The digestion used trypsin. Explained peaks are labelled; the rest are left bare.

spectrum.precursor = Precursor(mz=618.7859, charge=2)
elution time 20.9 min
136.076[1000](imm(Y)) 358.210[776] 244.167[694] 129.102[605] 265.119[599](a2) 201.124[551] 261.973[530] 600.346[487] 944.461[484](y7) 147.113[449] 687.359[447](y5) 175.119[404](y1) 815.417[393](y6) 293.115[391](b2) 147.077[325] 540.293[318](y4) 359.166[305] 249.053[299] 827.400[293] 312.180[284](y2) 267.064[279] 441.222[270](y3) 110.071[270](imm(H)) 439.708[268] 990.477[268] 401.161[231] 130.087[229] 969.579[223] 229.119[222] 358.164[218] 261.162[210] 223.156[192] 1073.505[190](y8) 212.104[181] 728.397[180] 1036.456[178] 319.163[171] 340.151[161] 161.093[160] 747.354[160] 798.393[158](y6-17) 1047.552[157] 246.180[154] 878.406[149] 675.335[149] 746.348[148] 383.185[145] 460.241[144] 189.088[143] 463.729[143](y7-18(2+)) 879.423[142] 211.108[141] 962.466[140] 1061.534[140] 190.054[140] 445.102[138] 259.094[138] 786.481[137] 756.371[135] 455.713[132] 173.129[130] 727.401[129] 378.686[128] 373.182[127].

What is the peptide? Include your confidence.
YEEQFVEHR
Confidence in the match: very high
Could also be: none found

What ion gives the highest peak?
The peak at m/z 136.076 is the ion imm(Y), which here means the immonium ion of tyrosine.

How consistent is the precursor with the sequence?
With a calculated m/z of 618.7858, the error comes to +0.1 ppm.

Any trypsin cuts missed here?
No.

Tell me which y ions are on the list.
y1, y2, y3, y4, y5, y6, y7 and y8.